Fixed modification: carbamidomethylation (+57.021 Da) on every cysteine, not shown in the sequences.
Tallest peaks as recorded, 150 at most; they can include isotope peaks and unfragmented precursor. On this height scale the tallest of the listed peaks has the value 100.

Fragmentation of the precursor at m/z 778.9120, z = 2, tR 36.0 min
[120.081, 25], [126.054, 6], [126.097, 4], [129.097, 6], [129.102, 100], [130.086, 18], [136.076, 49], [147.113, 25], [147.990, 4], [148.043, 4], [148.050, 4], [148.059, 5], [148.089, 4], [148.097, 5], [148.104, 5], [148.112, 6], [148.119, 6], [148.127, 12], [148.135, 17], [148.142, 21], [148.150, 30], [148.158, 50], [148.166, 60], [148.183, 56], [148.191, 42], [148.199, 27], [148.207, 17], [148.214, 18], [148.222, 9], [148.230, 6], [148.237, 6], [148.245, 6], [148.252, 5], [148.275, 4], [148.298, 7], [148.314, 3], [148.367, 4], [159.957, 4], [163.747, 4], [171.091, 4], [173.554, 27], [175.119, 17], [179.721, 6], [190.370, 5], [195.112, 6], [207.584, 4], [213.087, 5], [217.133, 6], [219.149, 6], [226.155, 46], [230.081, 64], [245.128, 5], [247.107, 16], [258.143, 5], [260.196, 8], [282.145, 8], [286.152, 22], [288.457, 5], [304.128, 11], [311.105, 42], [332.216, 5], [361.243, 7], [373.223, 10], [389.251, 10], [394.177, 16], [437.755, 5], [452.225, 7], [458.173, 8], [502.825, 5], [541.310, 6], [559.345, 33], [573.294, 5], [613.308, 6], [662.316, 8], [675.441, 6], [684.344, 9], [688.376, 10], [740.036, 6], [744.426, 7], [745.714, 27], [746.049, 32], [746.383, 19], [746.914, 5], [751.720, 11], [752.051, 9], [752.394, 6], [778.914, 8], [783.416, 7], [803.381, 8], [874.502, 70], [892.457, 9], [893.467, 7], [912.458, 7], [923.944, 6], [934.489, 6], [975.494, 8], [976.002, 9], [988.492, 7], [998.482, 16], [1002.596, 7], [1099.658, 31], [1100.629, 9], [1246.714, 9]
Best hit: YM[+15.9949]FPKPFAPTTLK (99%)
Calculated monoisotopic mass: 1555.8109 Da | Intensity explained: 35% | Bonds covered: 8 of 12 | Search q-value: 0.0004 | Measured neutral mass: 1555.809 Da
Explained peaks: 147.113 [y1+]; 260.196 [y2+]; 361.243 [y3+]; 559.345 [y5+]; 874.502 [y8+]; 437.755 [y8++]; 1002.596 [y9+]; 1099.658 [y10+]; 1246.714 [y11+]; 311.105 [b2+]; 458.173 [b3+]; 998.482 [b8+]; 129.102 [y1-H2O+]; 130.086 [y1-NH3+]; 688.376 [y12-H2O++]; 247.107 [b2-CH4SO+]; 394.177 [b3-CH4SO+]; 746.914 [precursor-CH4SO++]; 778.914 [precursor++]; 373.223 [FPK internal]; 541.310 [PKPFA internal]; 120.081 [immonium F]; 136.076 [immonium Y]

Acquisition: The digestion used trypsin. Note that the instrument was Orbitrap Fusion.